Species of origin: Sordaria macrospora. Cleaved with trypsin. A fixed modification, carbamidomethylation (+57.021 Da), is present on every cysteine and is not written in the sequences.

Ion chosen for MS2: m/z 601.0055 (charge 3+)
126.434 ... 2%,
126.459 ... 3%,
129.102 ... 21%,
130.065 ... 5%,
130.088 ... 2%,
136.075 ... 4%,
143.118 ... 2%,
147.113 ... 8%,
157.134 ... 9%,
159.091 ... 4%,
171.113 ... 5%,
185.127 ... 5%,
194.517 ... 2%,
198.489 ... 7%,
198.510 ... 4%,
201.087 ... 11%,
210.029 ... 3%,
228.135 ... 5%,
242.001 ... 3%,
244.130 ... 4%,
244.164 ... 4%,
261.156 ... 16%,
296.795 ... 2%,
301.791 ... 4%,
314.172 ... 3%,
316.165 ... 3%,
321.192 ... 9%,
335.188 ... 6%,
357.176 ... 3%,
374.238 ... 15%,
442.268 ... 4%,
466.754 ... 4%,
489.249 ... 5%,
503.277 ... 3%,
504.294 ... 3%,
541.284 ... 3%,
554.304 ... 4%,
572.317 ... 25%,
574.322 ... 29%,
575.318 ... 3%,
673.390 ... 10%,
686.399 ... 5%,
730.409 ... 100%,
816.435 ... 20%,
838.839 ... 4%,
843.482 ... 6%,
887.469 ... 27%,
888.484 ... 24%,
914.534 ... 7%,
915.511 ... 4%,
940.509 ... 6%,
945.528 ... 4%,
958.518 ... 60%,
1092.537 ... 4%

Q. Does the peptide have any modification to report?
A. No modification to report.

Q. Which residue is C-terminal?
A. K (lysine).

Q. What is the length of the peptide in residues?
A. It has 17 residues.

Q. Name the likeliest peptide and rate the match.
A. {"KGISWPFAALGVAELNK": "99%"}

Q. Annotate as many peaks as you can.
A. y1-H2O 129.102, y1-NH3 130.088, int. GI-CO 143.118, y1 147.113, int. AL-CO 157.134, W immonium 159.091, int. GI 171.113, int. AL 185.127, int. AE 201.087, int. LN 228.135, y2-NH3 244.130, y2 261.156, int. AEL 314.172, int. PFA 316.165, b6^2+ 335.188, int. ELN 357.176, y3 374.238, y4 503.277, b5-H2O 554.304, b5 572.317, y5 574.322, y6 673.390, y7 730.409, b7 816.435, y8 843.482, b8 887.469, y9 914.534, b9-H2O 940.509, b9 958.518